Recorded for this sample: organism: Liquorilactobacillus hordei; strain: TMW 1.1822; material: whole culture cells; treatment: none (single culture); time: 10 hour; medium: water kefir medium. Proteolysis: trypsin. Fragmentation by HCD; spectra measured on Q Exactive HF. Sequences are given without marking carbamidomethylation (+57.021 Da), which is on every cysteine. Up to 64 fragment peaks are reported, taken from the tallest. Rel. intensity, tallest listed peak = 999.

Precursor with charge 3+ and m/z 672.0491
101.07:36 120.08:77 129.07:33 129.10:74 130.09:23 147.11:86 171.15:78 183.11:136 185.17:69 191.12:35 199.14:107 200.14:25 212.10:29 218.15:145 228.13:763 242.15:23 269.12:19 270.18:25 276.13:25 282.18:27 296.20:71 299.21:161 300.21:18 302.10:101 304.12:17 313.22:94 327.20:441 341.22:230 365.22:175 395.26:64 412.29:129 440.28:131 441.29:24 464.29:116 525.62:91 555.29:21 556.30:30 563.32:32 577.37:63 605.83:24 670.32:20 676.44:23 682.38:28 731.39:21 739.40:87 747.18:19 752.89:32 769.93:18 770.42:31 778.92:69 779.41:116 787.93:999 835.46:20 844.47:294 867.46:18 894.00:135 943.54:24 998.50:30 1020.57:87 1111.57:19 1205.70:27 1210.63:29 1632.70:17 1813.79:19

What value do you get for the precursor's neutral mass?
Take the m/z, subtract 1.00728, multiply what remains by 3, and you get 2013.125 Da.

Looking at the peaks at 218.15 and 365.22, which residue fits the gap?
Spacing 147.07 -> phenylalanine (F), residue mass 147.07.

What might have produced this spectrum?
GAVVLPNGTGKDQTVIVFAK (confidence 0.99)

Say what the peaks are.
mz,ion
101.07,a2
120.08,imm F
129.07,b2
129.10,y1-H2O
130.09,y1-NH3
147.11,y1
171.15,VV-CO internal
183.11,y3(2+)
199.14,VV internal
200.14,a3
212.10,PN internal
218.15,y2
228.13,b3
269.12,PNG internal
270.18,AVV internal
299.21,a4
327.20,b4
365.22,y3
412.29,a5
440.28,b5
464.29,y4
555.29,PNGTGK internal
577.37,y5
676.44,y6
682.38,y13(2+)
739.40,y14(2+)
778.92,y15-H2O(2+)
779.41,y15-NH3(2+)
787.93,y15(2+)
835.46,y16-H2O(2+)
844.47,y16(2+)
894.00,y17(2+)
943.54,y18(2+)
1020.57,y9
1205.70,y11

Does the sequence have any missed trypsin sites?
Missed cleavage count: 1; located after K11.